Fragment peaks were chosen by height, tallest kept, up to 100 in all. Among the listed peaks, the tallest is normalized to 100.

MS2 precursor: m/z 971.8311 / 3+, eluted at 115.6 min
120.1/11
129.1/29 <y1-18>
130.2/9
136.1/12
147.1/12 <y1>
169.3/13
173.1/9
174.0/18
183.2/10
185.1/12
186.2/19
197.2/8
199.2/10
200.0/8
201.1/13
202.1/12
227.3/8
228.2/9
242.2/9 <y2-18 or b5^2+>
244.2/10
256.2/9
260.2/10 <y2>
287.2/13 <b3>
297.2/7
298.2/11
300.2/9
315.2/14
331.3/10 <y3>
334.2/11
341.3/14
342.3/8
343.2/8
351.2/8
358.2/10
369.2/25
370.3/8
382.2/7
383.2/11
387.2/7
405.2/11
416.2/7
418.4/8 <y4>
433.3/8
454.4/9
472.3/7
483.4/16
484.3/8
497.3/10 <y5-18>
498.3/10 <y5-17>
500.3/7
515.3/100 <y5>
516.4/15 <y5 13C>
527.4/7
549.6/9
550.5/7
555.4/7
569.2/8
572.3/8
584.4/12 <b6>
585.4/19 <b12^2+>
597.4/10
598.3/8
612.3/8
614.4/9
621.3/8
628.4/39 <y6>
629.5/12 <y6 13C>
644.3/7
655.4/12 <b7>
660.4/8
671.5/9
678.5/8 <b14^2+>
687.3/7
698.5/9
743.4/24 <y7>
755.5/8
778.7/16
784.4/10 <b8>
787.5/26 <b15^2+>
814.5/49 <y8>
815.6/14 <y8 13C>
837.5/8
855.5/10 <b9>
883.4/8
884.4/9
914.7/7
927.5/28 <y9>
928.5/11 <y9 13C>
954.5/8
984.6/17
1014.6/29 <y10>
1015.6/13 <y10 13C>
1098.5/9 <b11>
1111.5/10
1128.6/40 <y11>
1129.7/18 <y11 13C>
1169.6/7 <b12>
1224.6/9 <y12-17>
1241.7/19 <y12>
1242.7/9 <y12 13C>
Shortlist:
  TGKPVTAEAENAADW(+31.99)VLNSLADLPSAIK, fairly high, 85%
  something unlisted, very low, 15%
Calculated mass: 2912.4767 Da
Explained intensity: 50%
Bond coverage: 21 of 27
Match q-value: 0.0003
Observed mass: 2912.471 Da
Order taken from the database: T1-K3, P4-T6, E10-N11, A13-D14

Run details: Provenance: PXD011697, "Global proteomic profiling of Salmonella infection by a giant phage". Sample conditions: organism: Salmonella enterica serovar Typhimurium; material: cells; medium: M9CA medium with glucose. Digestion: trypsin. Acquisition instrument: Orbitrap Fusion Lumos. MS2 resolution: low (0.5 m/z tolerance).